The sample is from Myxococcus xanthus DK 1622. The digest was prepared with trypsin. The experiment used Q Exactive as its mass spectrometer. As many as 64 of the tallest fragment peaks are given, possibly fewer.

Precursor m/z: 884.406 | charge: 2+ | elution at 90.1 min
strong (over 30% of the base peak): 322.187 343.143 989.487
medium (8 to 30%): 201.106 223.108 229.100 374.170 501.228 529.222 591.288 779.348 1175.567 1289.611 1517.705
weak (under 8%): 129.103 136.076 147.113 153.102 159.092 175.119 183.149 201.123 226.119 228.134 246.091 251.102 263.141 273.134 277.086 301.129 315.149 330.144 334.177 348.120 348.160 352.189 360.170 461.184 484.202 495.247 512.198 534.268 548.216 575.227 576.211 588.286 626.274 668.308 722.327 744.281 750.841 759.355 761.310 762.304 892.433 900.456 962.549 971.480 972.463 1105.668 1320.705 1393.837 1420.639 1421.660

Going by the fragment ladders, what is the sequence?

The precursor ion at m/z 884.406 carries charge 2+, so its neutral mass is 1766.797 Da.

y ladder from the C-terminus, baseline water + proton = 19.018:
y1 175.119: +156.101 = R
y2 322.187: +147.068 = F
y4 534.268: +212.081 = possibly D + P (order not shown)
y5 591.288: +57.020 = G
y6 722.327: +131.039 = M
y7 779.348: +57.021 = G
y8 892.433: +113.085 = L/I
y9 989.487: +97.054 = P
y10 1175.567: +186.080 = W
y11 1289.611: +114.044 = N
y12 1420.639: +131.028 = M
y13 1517.705: +97.066 = P
MH+ - last y ion: 250.10 = possibly S + Y (order not shown)

The b ions, taken from the N-terminus, build up from a proton (1.007):
b2 251.102: +250.095 = possibly S + Y (order not shown)
b3 348.160: +97.058 = P

From these steps alone: {250.095}PMNWPLGMG{212.081}FR. Read L as L or I.

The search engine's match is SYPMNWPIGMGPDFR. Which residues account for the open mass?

250.095: SY, 250.095 by calculation
212.081: PD, 212.080 by calculation
Total: 1766.791 Da calculated, 1766.797 Da from the precursor.

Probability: 0.99
Fragment annotation:
136.076 → immonium Y
159.092 → immonium W
175.119 → y1+
201.106 → int(PM-CO)
223.108 → a2+
229.100 → int(PM)
246.091 → int(MN)
251.102 → b2+
273.134 → int(NW-CO)
301.129 → int(NW)
322.187 → y2+
330.144 → b3-H2O+
343.143 → int(PMN)
348.160 → b3+
461.184 → b4-H2O+
495.247 → y9++
529.222 → int(PMNW)
534.268 → y4+
575.227 → b5-H2O+
576.211 → b5-NH3+
588.286 → y10++
591.288 → y5+
626.274 → int(PMNWP)
722.327 → y6+
750.841 → y13-NH3++
759.355 → y13++
761.310 → b6-H2O+
779.348 → y7+
892.433 → y8+
971.480 → y9-H2O+
972.463 → y9-NH3+
989.487 → y9+
1175.567 → y10+
1289.611 → y11+
1420.639 → y12+
1517.705 → y13+